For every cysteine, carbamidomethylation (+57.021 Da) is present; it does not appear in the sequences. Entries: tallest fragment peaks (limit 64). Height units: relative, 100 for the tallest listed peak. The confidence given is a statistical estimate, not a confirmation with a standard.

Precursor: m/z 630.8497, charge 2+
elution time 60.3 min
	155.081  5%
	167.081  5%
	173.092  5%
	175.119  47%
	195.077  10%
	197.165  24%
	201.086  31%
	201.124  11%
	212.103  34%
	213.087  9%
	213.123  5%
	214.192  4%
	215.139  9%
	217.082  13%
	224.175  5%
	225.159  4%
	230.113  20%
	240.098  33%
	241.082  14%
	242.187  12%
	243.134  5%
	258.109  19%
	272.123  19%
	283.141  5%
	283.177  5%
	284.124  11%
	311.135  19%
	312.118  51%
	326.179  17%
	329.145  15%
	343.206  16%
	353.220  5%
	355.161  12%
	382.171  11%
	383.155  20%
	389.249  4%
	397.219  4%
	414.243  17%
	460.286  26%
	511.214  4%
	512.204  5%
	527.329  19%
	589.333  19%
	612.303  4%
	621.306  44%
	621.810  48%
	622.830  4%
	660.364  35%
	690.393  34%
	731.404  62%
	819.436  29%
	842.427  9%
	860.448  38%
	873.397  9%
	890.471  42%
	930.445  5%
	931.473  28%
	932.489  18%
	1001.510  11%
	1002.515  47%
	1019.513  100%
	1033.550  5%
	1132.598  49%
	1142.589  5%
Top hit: KIEAEYLAPAR, probability 99%
Modifications: none
Chemical formula: C57H93N15O17
Error: -2.0 ppm
Backbone bonds with an ion: 9 of 10
Taxon: Ruegeria pomeroyi
Measured neutral mass: 1259.685 Da
Stretches of unproven order: P9-A10
Assigned peaks: y1 at 175.119; y3 at 343.206; y4 at 414.243; y5 at 527.329; y6 at 690.393; y7 at 819.436; y8 at 890.471; y9 at 1019.513; y10 at 1132.598; b2 at 242.187; y3-NH3 at 326.179; y4-NH3 at 397.219; y9-H2O at 1001.510; b2-H2O at 224.175; b2-NH3 at 225.159; b3-H2O at 353.220; a2 at 214.192
Likely also present: QEAAEAAEATLR/2 at m/z 630.31, with b2 at 258.109; b3 at 329.145; y3 at 389.249; y4 at 460.286; y5 at 589.333; y6 at 660.364; y7 at 731.404; y8 at 860.448; y10 at 1002.515

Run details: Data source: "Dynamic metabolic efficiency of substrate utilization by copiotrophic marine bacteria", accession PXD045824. The study's record names Alteromonas macleodii and Ruegeria pomeroyi DSS-3. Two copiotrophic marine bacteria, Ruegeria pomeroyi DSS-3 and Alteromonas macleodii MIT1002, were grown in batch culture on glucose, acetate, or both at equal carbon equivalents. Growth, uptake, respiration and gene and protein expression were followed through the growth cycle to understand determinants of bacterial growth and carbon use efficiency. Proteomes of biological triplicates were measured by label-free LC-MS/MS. Conditions of this sample: strain: DSS-3; material: cells; medium: acetate. Protease used: trypsin. Spectra from Orbitrap Fusion.